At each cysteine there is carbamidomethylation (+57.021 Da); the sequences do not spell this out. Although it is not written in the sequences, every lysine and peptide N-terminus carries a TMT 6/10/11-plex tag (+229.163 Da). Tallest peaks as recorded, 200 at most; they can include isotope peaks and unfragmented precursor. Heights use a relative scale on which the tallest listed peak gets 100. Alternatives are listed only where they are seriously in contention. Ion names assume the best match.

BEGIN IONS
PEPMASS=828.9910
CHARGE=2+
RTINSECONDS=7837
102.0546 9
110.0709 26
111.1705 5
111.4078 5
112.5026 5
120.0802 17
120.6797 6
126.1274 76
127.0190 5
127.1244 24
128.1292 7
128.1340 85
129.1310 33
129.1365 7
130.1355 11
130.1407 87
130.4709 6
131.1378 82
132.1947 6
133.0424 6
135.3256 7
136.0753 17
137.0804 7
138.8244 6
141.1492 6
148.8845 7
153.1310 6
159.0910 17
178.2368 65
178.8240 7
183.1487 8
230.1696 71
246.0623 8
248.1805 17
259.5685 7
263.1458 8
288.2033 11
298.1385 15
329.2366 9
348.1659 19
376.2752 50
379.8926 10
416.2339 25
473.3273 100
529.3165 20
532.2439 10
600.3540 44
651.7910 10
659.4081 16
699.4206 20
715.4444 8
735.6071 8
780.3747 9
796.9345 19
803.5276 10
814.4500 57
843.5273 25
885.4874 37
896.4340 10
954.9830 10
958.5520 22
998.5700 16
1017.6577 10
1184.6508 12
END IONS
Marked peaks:
ion	m/z
y1+ +K	376.28
y2+ +P	473.33
y3+ +W	659.41
y5+ +AL	843.53
y6+ +N[Deamidated]	958.55
b2+ +GE	416.23
b3+ +I	529.32
b4+ +A	600.35
b5+ +V	699.42
b6+ +N[Deamidated]	814.45
b7+ +A	885.49
b8+ +L	998.57
b9+ +W	1184.65
immonium E	102.05
immonium W	159.09
tag ion	230.17
reporter ion	126.13
reporter ion	127.12
reporter ion	128.13
reporter ion	128.13
reporter ion	129.13
reporter ion	129.14
reporter ion	130.14
reporter ion	130.14
reporter ion	131.14
Best match: GEIAVN[Deamidated]ALWPK
Estimated probability: 0.99
Competing matches: none
Modifications: deamidation on N6; Molecular formula: C72[13C]8H127N15[15N]2O20; Theoretical neutral mass: 1655.9652 Da; Bond coverage: 9 of 10; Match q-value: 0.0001; Source protein: Hydroxysteroid dehydrogenase-like protein 2 (HSDL2, A0ABI7WWQ2); Order not shown by the fragments: G1-E2

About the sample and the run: Biological source: Felis catus. Proteins were cut into peptides with trypsin. The instrument used was Orbitrap Fusion Lumos.